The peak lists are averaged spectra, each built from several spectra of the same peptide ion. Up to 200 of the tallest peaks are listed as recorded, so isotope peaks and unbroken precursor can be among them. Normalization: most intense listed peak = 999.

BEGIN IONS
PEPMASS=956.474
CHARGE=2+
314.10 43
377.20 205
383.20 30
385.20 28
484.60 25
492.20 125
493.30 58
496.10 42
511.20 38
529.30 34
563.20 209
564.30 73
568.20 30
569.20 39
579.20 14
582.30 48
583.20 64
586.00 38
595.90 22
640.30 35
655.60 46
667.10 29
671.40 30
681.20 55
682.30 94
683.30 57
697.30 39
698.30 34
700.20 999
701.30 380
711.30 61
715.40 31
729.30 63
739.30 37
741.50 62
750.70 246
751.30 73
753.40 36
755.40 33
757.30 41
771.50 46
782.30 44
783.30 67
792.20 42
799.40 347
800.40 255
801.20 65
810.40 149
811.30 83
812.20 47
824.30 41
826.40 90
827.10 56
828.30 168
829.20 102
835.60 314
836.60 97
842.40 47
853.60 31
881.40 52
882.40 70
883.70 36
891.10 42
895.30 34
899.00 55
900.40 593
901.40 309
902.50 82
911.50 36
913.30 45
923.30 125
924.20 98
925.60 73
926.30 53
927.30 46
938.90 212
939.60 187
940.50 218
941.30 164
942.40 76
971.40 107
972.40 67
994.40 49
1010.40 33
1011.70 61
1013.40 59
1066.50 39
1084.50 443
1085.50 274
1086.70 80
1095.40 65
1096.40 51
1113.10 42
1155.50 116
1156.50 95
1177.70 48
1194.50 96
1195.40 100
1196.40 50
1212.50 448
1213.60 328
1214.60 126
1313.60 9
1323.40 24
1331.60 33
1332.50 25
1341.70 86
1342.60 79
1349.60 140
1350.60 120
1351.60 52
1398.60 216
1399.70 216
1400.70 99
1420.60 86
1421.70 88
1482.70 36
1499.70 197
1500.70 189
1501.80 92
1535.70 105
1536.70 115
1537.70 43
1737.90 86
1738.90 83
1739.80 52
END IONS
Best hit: IEAVTGEGAIATVHADSDR, probability 0.99
Theoretical neutral mass: 1910.9334 Da
Share of listed intensity explained: 65%
Bonds covered: 16 of 18
Residues the ladder does not order: I1-E2, S17-D18
Ions assigned:
ion	m/z
b3	314.10
y3	377.20
a4	385.20
y4	492.20
y5	563.20
y5 13C	564.30
b7-H2O	682.30
y6	700.20
y6 13C	701.30
a8	729.30
b8-H2O	739.30
b8	757.30
y7-NH3	782.30
y7	799.40
b9-H2O	810.40
b9-H2O 13C	811.30
y17-H2O++	826.40
b9	828.30
b9 13C	829.20
y17++	835.60
y8-H2O	882.40
y8	900.40
y8 13C	901.40
y9	971.40
y9 13C	972.40
b11-H2O	994.40
y10-H2O	1066.50
y10	1084.50
y10 13C	1085.50
b12-H2O	1095.40
b12-H2O 13C	1096.40
y11	1155.50
y11 13C	1156.50
y12-H2O or b13-H2O	1194.50
y12	1212.50
y12 13C	1213.60
b14-H2O	1331.60
b14-H2O 13C	1332.50
y13	1341.70
y13 13C	1342.60
b14	1349.60
b14 13C	1350.60
y14	1398.60
y14 13C	1399.70
b15	1420.60
b15 13C	1421.70
y15-NH3	1482.70
y15	1499.70
y15 13C	1500.70
b16	1535.70
b16 13C	1536.70
b18	1737.90
b18 13C	1738.90

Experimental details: The sample analysed here came from Escherichia coli. Spectra were acquired by CID fragmentation. Fragment m/z values are accurate only to about 0.5.